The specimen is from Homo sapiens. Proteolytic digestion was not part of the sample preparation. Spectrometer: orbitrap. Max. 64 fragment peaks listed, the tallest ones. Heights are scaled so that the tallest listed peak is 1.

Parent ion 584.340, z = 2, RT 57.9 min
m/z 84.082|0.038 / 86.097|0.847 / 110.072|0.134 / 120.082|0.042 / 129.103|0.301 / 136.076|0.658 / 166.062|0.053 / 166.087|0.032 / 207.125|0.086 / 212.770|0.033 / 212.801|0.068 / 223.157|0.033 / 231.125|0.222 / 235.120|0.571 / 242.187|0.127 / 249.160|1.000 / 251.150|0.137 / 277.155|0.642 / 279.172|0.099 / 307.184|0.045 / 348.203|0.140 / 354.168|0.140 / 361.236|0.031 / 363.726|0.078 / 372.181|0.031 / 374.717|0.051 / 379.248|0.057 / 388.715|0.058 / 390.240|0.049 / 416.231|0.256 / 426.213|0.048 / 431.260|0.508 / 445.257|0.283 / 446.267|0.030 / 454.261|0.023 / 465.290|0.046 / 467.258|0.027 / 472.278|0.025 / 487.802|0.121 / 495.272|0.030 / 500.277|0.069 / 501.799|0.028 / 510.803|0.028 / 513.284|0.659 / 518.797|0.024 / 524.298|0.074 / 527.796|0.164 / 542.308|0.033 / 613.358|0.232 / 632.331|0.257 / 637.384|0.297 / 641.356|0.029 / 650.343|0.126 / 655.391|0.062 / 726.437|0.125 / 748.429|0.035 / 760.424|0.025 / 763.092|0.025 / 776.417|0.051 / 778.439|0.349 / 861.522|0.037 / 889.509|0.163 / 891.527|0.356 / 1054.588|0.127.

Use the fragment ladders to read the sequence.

Converting the precursor at m/z 584.340 (2+) to neutral mass gives 1166.665 Da.

y ladder, read from the C-terminal end, beginning with water plus a proton (19.018):
y1 166.087: +147.069 = F
y2 279.172: +113.085 = L/I
y3 416.231: +137.059 = H
y4 513.284: +97.053 = P
y5 650.343: +137.059 = H
y6 778.439: +128.096 = K
y7 891.527: +113.088 = L/I
y8 1054.588: +163.061 = Y
Difference between MH+ and the last y ion: 113.08 = L/I

The b series goes from the N-terminus, and its starting value is a proton (1.007):
b2 277.155: +276.148 = perhaps L/I + Y (order unknown)
b3 390.240: +113.085 = L/I
b5 655.391: +265.151 = perhaps H + K (order unknown)
b7 889.509: +234.118 = perhaps A + Y, or F + S, or H + P (order unknown)
Taking water and the last b ion from MH+ leaves 260.15 = perhaps F + L/I (order unknown)

The peptide comes out as IYIKHPHLF, calculated mass 1166.660 Da. Telling L from I takes more than these masses.

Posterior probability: 99%
Annotated peaks: 84.082 -> immonium K-NH3 | 86.097 -> immonium L/I | 110.072 -> immonium H | 120.082 -> immonium F | 136.076 -> immonium Y | 166.087 -> y1 | 207.125 -> internal HP-CO | 223.157 -> internal HL-CO | 235.120 -> internal HP | 242.187 -> internal IK | 249.160 -> a2 | 251.150 -> internal HL | 277.155 -> b2 | 279.172 -> y2 | 348.203 -> internal PHL | 372.181 -> internal HPH | 379.248 -> internal IKH | 390.240 -> b3 | 416.231 -> y3 | 445.257 -> b7++ | 446.267 -> y7++ | 495.272 -> y4-H2O | 500.277 -> internal KHPH | 501.799 -> b8++ | 513.284 -> y4 | 527.796 -> y8++ | 542.308 -> internal YIKH | 637.384 -> b5-H2O | 650.343 -> y5 | 655.391 -> b5 | 778.439 -> y6 | 889.509 -> b7 | 891.527 -> y7 | 1054.588 -> y8